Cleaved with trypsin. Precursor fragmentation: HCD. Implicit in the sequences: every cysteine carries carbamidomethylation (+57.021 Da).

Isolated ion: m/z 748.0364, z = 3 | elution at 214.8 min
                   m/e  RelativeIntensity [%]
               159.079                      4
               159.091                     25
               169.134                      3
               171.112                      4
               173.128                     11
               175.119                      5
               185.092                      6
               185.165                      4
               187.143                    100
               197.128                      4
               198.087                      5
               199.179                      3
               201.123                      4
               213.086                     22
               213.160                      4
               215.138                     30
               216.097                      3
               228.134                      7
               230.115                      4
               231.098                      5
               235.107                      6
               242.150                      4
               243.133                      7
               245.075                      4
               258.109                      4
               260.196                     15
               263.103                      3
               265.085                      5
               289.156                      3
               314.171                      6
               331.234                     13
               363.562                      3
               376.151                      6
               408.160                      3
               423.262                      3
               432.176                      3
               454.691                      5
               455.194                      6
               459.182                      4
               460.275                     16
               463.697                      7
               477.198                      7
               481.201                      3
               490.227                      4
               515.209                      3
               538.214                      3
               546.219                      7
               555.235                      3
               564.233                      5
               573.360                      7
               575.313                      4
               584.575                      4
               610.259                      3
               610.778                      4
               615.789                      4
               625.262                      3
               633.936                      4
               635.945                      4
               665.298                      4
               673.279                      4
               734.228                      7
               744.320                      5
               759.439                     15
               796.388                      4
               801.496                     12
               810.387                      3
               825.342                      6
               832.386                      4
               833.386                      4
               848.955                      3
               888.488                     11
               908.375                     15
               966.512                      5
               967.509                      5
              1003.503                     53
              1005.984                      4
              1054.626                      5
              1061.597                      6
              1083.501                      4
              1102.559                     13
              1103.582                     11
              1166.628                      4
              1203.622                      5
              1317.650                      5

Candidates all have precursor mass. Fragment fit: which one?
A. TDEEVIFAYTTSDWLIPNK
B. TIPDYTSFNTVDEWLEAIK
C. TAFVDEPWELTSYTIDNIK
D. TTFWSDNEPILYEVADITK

Option: B; peptide: TIPDYTSFNTVDEWLEAIK.

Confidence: 99%
Labelled peaks:
imm(W) 159.091
TV-CO internal 173.128
PD-CO internal 185.092
a2+ 187.143
b2-H2O+ 197.128
NT-H2O internal 198.087
TV internal 201.123
PD internal 213.086
b2+ 215.138
NT internal 216.097
SF internal 235.107
LE internal 243.133
DE internal 245.075
y2+ 260.196
LEA internal 314.171
y3+ 331.234
PDY internal 376.151
y4+ 460.275
PDYT internal 477.198
y5+ 573.360
y6+ 759.439
y7+ 888.488
y8+ 1003.503
y10+ 1203.622
y11+ 1317.650